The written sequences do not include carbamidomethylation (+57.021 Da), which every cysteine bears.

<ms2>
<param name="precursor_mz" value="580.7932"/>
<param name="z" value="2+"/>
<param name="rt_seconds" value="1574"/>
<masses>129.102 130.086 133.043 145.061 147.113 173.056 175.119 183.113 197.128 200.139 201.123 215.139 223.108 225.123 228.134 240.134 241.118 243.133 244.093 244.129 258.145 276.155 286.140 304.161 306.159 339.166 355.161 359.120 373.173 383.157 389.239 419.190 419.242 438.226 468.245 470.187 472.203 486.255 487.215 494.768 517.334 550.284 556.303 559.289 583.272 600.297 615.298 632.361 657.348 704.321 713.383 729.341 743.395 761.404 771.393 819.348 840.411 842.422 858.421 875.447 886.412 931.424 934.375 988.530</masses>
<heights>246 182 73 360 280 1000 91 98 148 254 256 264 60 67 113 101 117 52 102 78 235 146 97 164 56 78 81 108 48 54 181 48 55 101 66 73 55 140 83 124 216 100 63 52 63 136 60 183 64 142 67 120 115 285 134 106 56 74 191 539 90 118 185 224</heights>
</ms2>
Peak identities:
ion	m/z
y1	147.113
y2	276.155
y3	389.239
y4	517.334
y5	632.361
y6	761.404
y7	875.447
y7^2	438.226
y8	988.530
y8^2	494.768
b1	173.056
b2	286.140
y1-H2O	129.102
y1-NH3	130.086
y6-H2O	743.395
y7-NH3	858.421
y8-NH3^2	486.255
b3-NH3	383.157
a1	145.061
a2	258.145
int(LN-CO)	200.139
int(LE-CO)	215.139
int(LE-H2O)	225.123
int(LN)	228.134
int(LE)	243.133
int(NE)	244.093
int(DK)	244.129
int(EDK-H2O)	355.161
int(NED)	359.120
int(EDK)	373.173
int(LNED)	472.203
int(NEDK)	487.215
Peptide: [+43.0058]-ELNEDKLEK
Probability: 99%
Also possible: none close
Modified residues: carbamylation on the N-terminus; Chemical formula: C48H81N13O20; Calculated monoisotopic mass: 1159.5721 Da; Mass error: -0.2 ppm; Share of listed intensity explained: 67%; Organism: Homo sapiens; Order not shown by the fragments: none

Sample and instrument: Organism(s): Homo sapiens. Proteins were proteolysed with trypsin. Fragment ions were generated by HCD.